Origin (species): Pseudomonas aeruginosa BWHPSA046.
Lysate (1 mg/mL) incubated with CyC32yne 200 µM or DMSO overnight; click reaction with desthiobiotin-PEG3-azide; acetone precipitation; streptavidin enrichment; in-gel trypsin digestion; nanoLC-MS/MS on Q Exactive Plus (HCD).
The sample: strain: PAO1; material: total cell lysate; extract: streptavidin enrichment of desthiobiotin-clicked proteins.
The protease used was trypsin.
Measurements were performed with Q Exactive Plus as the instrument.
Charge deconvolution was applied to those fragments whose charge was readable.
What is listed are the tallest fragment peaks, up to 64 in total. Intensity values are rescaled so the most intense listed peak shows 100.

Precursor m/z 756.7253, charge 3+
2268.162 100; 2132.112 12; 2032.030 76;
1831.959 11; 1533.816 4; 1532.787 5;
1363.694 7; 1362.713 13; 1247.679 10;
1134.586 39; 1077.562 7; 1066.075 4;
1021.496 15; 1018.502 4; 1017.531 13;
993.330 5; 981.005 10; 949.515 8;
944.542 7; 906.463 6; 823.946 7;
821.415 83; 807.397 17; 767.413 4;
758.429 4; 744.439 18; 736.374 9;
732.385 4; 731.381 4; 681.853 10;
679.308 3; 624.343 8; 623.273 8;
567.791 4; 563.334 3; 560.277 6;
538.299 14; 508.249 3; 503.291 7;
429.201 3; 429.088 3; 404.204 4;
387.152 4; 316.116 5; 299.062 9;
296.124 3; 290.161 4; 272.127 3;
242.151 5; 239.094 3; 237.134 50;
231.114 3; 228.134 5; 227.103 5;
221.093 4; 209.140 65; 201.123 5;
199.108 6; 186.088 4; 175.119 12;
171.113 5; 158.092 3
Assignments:
175.119 → y1 +R
538.299 → y4 +SYL
821.415 → y7 +PAD
949.515 → y8 +K
1077.562 → y10 +GA
1247.679 → y12 +LG
624.343 → y12(2+)
1362.713 → y13 +D
681.853 → y13(2+)
731.381 → y14(2+) +V
1532.787 → y15 +A
1831.959 → y18 +ADI
981.005 → y19(2+) +E
2032.030 → y20 +A
1066.075 → y21(2+) +V
237.134 → b2 +HV
508.249 → b5 +AEA
623.273 → b6 +D
736.374 → b7 +I
807.397 → b8 +A
404.204 → b8(2+)
906.463 → b9 +V
1021.496 → b10 +D
1134.586 → b11 +L
567.791 → b11(2+)
158.092 → y1-NH3
290.161 → b3-H2O
209.140 → a2
2268.162 → prec
171.113 → int VA
186.088 → int GGA
228.134 → int LGG
316.116 → int EAD
387.152 → int AEAD
429.201 → int EADI
ID: HVAEADIAVDLGGAKPADSYLR (very high)
Share of listed intensity explained: 80%
Neutral mass: 2267.154 Da